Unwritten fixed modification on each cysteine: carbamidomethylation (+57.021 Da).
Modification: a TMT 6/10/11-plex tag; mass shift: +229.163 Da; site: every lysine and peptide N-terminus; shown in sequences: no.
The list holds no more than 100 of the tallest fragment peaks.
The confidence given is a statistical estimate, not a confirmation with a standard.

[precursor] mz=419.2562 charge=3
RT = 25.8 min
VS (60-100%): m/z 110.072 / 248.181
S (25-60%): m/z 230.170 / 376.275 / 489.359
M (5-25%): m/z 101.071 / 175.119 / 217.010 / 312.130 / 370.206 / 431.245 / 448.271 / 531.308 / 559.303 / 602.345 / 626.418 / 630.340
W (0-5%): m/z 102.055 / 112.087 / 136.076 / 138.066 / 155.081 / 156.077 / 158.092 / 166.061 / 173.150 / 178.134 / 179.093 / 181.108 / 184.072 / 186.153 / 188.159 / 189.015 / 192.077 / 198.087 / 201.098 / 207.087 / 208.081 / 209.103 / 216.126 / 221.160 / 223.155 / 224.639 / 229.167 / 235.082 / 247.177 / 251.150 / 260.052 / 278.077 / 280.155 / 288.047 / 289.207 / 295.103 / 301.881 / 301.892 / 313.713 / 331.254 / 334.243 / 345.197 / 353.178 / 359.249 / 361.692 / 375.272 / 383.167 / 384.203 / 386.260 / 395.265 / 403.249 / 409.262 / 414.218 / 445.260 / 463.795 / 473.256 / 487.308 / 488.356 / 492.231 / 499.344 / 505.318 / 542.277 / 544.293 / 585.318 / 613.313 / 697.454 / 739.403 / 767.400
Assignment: NSQAHLK
Probability: 0.98
Elemental formula: C49[13C]8H96N14[15N]2O15
Calculated mass: 1254.7450 Da
Mass error: +1.4 ppm
Matched intensity: 61%
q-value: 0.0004
Precursor neutral mass: 1254.747 Da
Order not fixed by the main ion series: N1-S2
Interpreted peaks:
| m/z | ion |
|---|---|
| 101.071 | immonium Q |
| 110.072 | immonium H |
| 181.108 | internal AH-CO |
| 209.103 | internal AH |
| 223.155 | internal HL-CO |
| 230.170 | whole tag |
| 251.150 | internal HL |
| 313.713 | y3++ |
| 359.249 | y1-NH3 |
| 376.275 | y1 |
| 384.203 | b5++ |
| 403.249 | a2 |
| 414.218 | b2-NH3 |
| 431.245 | b2 |
| 489.359 | y2 |
| 531.308 | a3 |
| 542.277 | b3-NH3 |
| 559.303 | b3 |
| 602.345 | a4 |
| 613.313 | b4-NH3 |
| 626.418 | y3 |
| 630.340 | b4 |
| 697.454 | y4 |
| 739.403 | a5 |
| 767.400 | b5 |

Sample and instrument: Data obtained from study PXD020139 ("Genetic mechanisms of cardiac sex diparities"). The sample is from Mus musculus. Sample details: material: heart; mixed conditions: sexes and strains or genotypes in one TMT set; fraction: 3. The peptides result from digestion with trypsin. The mass spectrometer used was Q Exactive HF, with HCD as the fragmentation method.